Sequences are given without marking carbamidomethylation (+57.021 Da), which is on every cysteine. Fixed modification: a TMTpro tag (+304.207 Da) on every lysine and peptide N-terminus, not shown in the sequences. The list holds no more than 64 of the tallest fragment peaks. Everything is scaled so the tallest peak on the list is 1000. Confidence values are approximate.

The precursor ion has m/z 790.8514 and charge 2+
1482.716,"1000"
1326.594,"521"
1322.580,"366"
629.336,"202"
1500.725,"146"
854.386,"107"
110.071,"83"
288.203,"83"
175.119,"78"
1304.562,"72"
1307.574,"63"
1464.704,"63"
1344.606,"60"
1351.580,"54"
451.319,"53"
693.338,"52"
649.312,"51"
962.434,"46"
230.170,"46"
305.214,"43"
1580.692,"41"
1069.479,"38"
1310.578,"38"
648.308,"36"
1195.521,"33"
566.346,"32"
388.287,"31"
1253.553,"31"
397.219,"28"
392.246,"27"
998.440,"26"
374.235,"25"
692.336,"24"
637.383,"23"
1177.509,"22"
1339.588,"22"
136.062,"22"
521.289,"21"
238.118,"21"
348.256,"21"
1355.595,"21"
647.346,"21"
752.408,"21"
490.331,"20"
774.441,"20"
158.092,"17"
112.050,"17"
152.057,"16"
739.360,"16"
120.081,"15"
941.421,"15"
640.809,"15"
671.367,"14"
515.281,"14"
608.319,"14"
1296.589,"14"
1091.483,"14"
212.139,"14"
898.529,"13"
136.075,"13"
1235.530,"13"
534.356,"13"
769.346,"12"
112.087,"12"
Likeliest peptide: SESMDSGAGS(ph)IR
Reliability: 99%
Modified residues: phosphorylation on S10
Chemical formula: C53[13C]7H103N16[15N]2O27PS
Monoisotopic mass: 1579.6874 Da
Error: +0.5 ppm
Backbone bonds with an ion: 10 of 11
Precursor neutral mass: 1579.688 Da
Cleavage: one end was not made by the enzyme
Residues whose order the peaks leave open: G9-S10
Fragment assignments: imm. R-NH3 112.087, y1-NH3 158.092, y1 175.119, y2 288.203, intact tag 305.214, b1 392.246, b2 521.289, b3 608.319, y7-H3PO4 629.336, b4 739.360, b5 854.386, b6 941.421, y10-H3PO4 962.434, b7 998.440, b8 1069.479, y11-H3PO4 1091.483, b10-H3PO4 1195.521, prec 1580.692

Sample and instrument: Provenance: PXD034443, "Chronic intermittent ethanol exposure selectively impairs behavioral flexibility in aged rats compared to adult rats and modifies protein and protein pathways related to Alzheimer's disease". Taxonomy: Rattus norvegicus. The digest was prepared with trypsin. Source instrument: Q Exactive HF.